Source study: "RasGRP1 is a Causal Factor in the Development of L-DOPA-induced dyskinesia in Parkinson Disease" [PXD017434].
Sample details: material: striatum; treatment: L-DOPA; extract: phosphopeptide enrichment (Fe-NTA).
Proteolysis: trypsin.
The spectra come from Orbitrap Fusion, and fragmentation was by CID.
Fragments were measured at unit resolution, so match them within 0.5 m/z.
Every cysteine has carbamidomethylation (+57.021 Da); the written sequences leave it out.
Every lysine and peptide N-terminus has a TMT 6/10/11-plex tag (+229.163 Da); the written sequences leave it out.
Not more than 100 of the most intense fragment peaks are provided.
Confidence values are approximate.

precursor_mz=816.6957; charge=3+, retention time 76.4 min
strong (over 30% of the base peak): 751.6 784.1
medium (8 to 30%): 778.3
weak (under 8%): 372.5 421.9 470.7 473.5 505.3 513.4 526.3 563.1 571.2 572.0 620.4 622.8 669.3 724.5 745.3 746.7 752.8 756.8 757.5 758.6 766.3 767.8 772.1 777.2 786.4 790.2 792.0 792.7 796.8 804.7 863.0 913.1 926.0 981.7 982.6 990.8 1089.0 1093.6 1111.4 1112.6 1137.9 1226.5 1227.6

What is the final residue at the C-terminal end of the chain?
R = arginine.

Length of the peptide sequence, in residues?
Residues: 16.

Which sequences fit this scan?
S(ph)AKDS(ph)DDEEEVVHVDR - 0.99

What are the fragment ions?
1111.4 y9, 470.7 b4²⁺, 563.1 b6-H3PO4²⁺, 620.4 b7-H3PO4²⁺, 981.7 b13-H3PO4²⁺, 1089.0 b15-H3PO4²⁺, 784.1 precursor-H3PO4³⁺